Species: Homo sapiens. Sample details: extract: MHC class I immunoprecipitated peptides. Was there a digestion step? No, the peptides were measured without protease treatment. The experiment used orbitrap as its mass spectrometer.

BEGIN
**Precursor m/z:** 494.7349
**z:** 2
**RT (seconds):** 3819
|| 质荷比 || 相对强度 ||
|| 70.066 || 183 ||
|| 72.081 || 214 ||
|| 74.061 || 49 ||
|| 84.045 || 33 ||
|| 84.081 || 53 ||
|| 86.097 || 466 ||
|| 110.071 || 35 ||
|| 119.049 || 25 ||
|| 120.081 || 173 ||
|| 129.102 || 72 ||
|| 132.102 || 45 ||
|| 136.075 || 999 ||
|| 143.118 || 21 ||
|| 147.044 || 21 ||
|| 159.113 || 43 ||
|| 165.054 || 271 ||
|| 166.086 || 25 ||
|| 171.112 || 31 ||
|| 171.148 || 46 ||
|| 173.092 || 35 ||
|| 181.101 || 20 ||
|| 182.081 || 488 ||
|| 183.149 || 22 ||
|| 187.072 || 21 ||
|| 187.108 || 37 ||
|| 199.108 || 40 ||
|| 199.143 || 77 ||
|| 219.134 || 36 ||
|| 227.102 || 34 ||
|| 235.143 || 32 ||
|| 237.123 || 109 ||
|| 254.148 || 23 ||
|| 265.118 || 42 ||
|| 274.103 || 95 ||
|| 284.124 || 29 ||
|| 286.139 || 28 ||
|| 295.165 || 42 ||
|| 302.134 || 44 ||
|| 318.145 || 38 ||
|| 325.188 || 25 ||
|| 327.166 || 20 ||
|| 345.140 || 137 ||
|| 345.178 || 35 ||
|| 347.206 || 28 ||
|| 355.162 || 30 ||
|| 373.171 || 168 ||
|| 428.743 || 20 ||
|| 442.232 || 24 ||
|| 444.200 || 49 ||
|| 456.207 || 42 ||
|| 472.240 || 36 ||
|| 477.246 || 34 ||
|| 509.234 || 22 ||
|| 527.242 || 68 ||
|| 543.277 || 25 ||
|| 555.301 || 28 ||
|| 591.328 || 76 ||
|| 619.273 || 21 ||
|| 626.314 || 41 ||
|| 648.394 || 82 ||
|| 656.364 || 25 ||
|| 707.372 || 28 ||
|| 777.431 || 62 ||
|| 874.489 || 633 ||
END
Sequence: VSDAVATYY
Chance of being right: 0.99
Elemental formula: C45H65N9O16 | Bonds covered: 7 of 8 | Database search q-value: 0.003 | Source protein: DNA polymerase epsilon catalytic subunit A (POLE, Q07864) | Residues: 460-468 | Organism: Homo sapiens | Observed mass: 987.455 Da | Order not shown by the fragments: V1-S2
Matched peaks: y1 = 182.08; y2 = 345.14; b2 = 187.11; b3 = 302.13; b4 = 373.17; b5 = 472.24; b6 = 543.28; b3-H2O = 284.12; b4-H2O = 355.16; b7-H2O = 626.31; a2 = 159.11; a4 = 345.18; internal SDA = 274.10; internal DAV = 286.14; immonium V = 72.08; immonium T = 74.06; immonium Y = 136.08